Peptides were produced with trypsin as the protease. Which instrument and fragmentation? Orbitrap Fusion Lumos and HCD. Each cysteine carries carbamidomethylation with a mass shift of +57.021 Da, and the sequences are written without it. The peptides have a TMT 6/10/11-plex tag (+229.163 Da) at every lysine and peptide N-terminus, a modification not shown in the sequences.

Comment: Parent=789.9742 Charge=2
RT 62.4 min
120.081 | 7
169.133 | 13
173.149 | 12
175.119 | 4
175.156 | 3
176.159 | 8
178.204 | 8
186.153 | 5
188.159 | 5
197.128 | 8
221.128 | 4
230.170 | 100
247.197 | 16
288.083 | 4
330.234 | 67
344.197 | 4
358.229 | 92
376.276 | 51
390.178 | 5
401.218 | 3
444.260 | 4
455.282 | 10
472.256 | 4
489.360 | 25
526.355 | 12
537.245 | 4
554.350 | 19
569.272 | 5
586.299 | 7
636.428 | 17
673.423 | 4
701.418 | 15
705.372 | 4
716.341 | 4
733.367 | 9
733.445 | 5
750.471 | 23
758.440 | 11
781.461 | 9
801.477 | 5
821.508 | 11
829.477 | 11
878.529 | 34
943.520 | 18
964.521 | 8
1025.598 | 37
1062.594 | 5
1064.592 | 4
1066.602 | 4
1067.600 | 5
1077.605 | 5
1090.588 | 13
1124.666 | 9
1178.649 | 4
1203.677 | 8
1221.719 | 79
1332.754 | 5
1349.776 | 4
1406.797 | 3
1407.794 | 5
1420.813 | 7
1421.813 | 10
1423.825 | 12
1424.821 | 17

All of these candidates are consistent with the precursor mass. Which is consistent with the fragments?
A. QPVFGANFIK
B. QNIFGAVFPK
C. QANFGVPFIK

A, namely QPVFGANFIK.

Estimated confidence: 0.99
Fragment assignments:
120.081	imm(F)
169.133	int(PV-CO)
197.128	int(PV)
230.170	whole tag
330.234	a1
344.197	int(PVF)
358.229	b1
376.276	y1
390.178	int(FGAN)
401.218	int(PVFG)
455.282	b2
472.256	int(PVFGA)
489.360	y2
526.355	a3
554.350	b3
586.299	int(PVFGAN)
636.428	y3
673.423	a4
701.418	b4
733.445	y4-NH3
750.471	y4
758.440	b5
781.461	prec-NH3^2+
801.477	a6
821.508	y5
829.477	b6
878.529	y6
943.520	b7
1025.598	y7
1062.594	a8
1090.588	b8
1124.666	y8
1203.677	b9
1221.719	y9